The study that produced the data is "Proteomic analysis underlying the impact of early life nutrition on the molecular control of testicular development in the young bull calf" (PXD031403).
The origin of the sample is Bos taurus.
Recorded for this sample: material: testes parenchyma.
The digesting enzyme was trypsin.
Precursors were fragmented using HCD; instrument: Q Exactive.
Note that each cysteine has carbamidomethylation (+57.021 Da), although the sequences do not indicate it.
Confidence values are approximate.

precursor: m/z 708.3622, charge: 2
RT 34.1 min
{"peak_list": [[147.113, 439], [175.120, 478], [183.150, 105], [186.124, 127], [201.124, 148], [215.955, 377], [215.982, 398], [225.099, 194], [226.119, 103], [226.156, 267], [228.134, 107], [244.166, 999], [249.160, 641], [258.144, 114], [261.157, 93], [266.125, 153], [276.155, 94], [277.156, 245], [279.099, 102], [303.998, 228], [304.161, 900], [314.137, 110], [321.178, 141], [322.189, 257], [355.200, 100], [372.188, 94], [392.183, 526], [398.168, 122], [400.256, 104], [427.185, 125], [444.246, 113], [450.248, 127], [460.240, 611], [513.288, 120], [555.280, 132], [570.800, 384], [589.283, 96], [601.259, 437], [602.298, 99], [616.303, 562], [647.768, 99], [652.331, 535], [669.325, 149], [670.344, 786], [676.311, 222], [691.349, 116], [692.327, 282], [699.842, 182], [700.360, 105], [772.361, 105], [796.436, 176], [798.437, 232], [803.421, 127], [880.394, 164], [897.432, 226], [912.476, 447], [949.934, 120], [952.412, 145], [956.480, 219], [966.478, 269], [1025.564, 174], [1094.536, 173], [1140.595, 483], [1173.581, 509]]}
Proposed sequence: ALHQYTLEPSEK (99%)
Mods: none; Molecular formula: C63H98N16O21; Matched intensity: 20%; Bonds covered: 8 of 11; Order taken from the database: A1-L2, T6-L7, P9-S10
Identified fragments:
mz,ion
460.240,y4
616.303,y10^2
147.113,y1
966.478,y8
322.189,b3
956.480,b8
699.842,p-NH3^2
1094.536,y9
450.248,b4
803.421,y7
258.144,y2-H2O
589.283,y5
276.155,y2